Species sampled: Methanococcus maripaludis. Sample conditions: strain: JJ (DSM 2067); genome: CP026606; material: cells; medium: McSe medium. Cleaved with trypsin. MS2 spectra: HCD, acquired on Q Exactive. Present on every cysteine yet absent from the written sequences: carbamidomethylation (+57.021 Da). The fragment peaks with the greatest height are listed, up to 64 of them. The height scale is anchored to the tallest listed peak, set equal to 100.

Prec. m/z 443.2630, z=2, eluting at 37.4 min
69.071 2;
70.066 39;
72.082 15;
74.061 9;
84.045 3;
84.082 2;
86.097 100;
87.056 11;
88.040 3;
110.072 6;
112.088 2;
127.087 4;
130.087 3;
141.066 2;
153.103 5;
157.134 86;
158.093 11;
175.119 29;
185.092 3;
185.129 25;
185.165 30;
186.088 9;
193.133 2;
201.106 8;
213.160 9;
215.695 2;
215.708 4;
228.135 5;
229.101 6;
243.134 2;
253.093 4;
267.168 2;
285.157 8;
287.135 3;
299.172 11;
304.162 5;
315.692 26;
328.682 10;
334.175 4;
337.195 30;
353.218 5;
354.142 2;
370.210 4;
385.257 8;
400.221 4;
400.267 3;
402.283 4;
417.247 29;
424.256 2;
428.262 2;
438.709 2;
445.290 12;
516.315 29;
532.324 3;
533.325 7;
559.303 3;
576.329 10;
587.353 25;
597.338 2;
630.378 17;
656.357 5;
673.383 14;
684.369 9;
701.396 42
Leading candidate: ALNAVIER
Estimated probability: 0.99
Could also be: none
Modifications: none
Elemental formula: C38H68N12O12
Calculated monoisotopic mass: 884.5080 Da
Intensity explained: 65%
Bond coverage: 6 of 7
Precursor neutral mass: 884.511 Da
Order not fixed by the main ion series: A1-L2
Fragment annotation:
imm. L/I	86.097
a2	157.134
y6	701.396
internal VI-CO	185.165
y4	516.315
y3	417.247
y1	175.119
b2	185.129
y5	587.353
imm. V	72.082
b3	299.172
imm. N	87.056
y1-NH3	158.093
internal VI	213.160
y6-NH3	684.369
internal NA	186.088
internal NAV	285.157
y2	304.162
internal LN	228.135
b4	370.210
y3-NH3	400.221
imm. E-H2O	84.045
y2-NH3	287.135
imm. R-NH3	112.088
internal IE	243.134